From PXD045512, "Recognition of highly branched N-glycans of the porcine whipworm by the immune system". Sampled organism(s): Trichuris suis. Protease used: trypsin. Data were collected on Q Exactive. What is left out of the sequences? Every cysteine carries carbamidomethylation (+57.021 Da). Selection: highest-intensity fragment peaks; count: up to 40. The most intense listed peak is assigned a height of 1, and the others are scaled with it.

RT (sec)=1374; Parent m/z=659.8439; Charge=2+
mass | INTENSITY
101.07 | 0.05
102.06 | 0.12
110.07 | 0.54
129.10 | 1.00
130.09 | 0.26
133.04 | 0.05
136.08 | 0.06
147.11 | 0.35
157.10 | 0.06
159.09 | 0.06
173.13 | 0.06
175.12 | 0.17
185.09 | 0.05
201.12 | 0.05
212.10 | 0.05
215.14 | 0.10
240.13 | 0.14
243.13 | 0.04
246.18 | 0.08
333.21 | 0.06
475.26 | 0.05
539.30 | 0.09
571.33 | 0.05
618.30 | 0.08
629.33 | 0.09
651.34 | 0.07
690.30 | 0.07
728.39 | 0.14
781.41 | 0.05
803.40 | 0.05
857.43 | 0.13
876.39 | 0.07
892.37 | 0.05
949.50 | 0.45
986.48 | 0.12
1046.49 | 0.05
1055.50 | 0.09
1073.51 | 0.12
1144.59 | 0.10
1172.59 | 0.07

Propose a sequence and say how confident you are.
RTEELVEESVK, probability 99%

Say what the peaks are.
147.11 = y1, 246.18 = y2, 333.21 = y3, 629.33 = b5, 728.39 = b6, 857.43 = b7, 986.48 = b8, 1073.51 = b9, 1172.59 = b10, 129.10 = y1-H2O, 130.09 = y1-NH3, 1144.59 = y10-H2O, 1055.50 = b9-H2O, 651.34 = prec-NH3 2+, 102.06 = imm E

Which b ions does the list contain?
b5, b6, b7, b8, b9 and b10.

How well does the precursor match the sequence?
The calculated m/z comes out at 659.8461, for an error of -3.3 ppm.